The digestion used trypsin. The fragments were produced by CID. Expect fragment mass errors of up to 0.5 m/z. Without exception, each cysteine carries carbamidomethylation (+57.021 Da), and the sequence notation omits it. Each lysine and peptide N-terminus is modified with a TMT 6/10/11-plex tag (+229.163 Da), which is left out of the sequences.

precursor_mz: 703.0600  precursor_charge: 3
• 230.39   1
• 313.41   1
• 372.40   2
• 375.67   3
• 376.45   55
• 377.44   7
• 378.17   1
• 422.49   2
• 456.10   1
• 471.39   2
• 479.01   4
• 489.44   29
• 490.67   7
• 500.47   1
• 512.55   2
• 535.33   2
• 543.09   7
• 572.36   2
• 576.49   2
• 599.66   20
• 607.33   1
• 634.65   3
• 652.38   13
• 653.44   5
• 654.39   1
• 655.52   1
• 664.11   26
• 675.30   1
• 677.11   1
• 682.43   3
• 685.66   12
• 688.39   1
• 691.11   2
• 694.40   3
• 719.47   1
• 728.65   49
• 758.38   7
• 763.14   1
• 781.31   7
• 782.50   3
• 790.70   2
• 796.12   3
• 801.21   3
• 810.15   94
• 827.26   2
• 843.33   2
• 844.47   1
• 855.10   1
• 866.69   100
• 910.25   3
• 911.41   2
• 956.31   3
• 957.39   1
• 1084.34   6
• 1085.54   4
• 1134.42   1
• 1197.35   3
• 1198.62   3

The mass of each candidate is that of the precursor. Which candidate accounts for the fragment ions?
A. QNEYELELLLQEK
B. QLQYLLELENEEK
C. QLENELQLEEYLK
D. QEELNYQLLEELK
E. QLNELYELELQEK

QLENELQLEEYLK (C).

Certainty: 99%
Peak identities:
376.45: y1
377.44: y1+i
489.44: y2
599.66: b8(2+)
652.38: y3
653.44: y3+i
664.11: b9(2+)
728.65: b10(2+)
781.31: y4
782.50: y4+i
810.15: b11(2+)
843.33: b5
844.47: b5+i
866.69: b12(2+)
910.25: y5
911.41: y5+i
956.31: b6
957.39: b6+i
1084.34: b7
1085.54: b7+i
1197.35: b8